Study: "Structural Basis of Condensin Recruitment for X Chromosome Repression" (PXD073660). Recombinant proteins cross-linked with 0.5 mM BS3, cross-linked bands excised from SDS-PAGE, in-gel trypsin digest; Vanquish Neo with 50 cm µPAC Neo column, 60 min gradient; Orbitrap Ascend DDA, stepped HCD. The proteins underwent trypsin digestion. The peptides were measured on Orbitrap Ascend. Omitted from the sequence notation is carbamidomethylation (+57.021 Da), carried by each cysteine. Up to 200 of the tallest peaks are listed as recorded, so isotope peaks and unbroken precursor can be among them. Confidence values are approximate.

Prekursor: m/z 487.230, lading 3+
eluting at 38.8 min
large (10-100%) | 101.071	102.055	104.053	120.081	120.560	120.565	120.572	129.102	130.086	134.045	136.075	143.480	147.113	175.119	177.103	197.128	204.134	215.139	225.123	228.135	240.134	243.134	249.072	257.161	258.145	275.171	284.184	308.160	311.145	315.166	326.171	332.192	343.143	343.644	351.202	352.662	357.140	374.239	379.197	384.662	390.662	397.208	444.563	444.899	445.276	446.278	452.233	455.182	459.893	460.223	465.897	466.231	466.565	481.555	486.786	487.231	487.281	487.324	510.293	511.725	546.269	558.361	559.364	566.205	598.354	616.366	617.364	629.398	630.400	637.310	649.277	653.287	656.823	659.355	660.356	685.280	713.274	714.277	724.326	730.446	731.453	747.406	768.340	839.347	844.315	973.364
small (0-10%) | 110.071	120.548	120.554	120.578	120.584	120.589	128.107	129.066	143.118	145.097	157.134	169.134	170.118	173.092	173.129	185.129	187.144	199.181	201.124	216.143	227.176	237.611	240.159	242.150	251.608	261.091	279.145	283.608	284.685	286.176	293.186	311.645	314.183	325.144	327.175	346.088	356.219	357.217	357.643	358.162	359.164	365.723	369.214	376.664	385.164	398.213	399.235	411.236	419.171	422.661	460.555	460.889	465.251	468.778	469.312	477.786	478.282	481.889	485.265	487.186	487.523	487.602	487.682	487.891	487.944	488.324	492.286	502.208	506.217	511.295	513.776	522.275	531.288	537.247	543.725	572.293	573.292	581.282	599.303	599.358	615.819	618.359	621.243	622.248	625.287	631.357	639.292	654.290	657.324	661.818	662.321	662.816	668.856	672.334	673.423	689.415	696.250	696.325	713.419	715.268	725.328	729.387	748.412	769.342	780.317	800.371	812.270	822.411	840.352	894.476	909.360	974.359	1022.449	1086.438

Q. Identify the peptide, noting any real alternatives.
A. M[Oxidation]DRM[Oxidation]FMELVQK [firm, 99%]

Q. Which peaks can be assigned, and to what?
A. 616.37 -> y5, 713.27 -> b5, 465.90 -> p-CH4SO+++, 120.08 -> imm. F, 466.23 -> p-CH4SO+++ 13C, 258.15 -> y2-NH3, 617.36 -> y5 13C, 129.10 -> y1-H2O, 275.17 -> y2, 147.11 -> y1, 747.41 -> y6, 374.24 -> y3, 357.14 -> b5++, 257.16 -> y2-H2O, 598.35 -> y5-H2O, 104.05 -> imm. M, 130.09 -> y1-NH3, 714.28 -> b5 13C, 566.21 -> b4, 844.32 -> b6, 101.07 -> imm. Q, 973.36 -> b7, 466.57 -> p-CH4SO+++ 13C2, 102.06 -> imm. E, 649.28 -> b5-CH4SO, 656.82 -> y10++, 487.23 -> p+++, 481.56 -> p-NH3+++, 685.28 -> a5, 283.61 -> b4++, 419.17 -> b3, 909.36 -> b7-CH4SO, 481.89 -> p-NH3+++ 13C, 1022.45 -> b8-CH4SO, 657.32 -> y10++ 13C, 599.30 -> y9++, 748.41 -> y6 13C, 894.48 -> y7, 1086.44 -> b8, 599.36 -> y5-H2O 13C, 543.73 -> b8++, 502.21 -> b4-CH4SO, 974.36 -> b7 13C, 422.66 -> b6++, 469.31 -> y4-H2O, 357.22 -> y3-NH3, 357.64 -> b5++ 13C, 696.25 -> b5-NH3, 780.32 -> b6-CH4SO

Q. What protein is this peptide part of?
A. Chromosome condensation protein dpy-27 (dpy-27, P48996), residues 903 to 913.